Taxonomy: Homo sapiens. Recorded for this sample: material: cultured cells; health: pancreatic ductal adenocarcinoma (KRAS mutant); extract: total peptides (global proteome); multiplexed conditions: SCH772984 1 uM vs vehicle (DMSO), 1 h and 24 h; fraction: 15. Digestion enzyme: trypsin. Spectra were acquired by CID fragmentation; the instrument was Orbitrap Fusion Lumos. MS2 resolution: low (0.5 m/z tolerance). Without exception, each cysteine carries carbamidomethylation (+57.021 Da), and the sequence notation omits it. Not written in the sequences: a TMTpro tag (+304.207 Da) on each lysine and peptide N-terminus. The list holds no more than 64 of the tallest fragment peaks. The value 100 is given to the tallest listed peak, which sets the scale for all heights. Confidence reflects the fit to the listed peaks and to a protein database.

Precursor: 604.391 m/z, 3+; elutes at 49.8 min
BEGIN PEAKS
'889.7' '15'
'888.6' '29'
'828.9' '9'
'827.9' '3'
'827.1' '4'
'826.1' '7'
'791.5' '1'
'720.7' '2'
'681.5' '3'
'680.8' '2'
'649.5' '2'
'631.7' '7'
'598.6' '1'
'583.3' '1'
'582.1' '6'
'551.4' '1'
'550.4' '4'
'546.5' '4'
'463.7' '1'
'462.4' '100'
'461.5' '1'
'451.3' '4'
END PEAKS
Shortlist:
  KADPAAVVK	0.99
Mods: only the fixed ones | Chemical formula: C64[13C]21H146N14[15N]6O21 | Monoisotopic mass: 1810.1498 Da | Matched intensity: 83% | Bonds covered: 5 of 8 | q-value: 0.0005 | Species: Homo sapiens | Residues whose order the peaks leave open: K1-D3, P4-A5
What each peak is: 462.4 [b3++], 888.6 [y6], 889.7 [y6 isotope], 631.7 [b7++], 582.1 [b6++], 546.5 [b5++], 451.3 [y1], 550.4 [y2], 649.5 [y3], 551.4 [y2 isotope]